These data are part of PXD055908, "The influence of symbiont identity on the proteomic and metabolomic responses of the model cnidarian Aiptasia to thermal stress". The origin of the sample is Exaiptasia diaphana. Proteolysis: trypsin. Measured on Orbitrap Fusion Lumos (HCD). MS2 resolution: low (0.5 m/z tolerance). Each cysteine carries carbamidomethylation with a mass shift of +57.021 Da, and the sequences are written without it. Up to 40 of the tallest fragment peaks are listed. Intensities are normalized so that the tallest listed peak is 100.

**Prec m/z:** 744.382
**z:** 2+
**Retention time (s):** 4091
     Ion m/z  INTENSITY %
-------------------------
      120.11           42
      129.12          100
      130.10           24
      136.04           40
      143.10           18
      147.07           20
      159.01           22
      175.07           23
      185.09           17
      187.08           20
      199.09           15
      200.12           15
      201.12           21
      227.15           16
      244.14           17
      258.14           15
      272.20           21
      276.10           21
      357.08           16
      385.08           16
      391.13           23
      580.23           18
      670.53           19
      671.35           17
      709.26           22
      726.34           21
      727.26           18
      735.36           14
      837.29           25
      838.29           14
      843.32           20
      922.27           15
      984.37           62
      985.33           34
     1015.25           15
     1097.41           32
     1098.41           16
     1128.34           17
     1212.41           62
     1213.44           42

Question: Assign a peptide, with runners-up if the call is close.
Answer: FKDIFQEIYER
Estimated probability: 0.99

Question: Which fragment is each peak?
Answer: 136.04 -> Imm-Y, 175.07 -> y1, 258.14 -> b2-18, 276.10 -> b2, 391.13 -> b3, 580.23 -> y4, 709.26 -> y5, 735.36 -> precursor-18^2+, 837.29 -> y6, 838.29 -> y6 13C, 984.37 -> y7, 985.33 -> y7 13C, 1097.41 -> y8, 1098.41 -> y8 13C, 1212.41 -> y9, 1213.44 -> y9 13C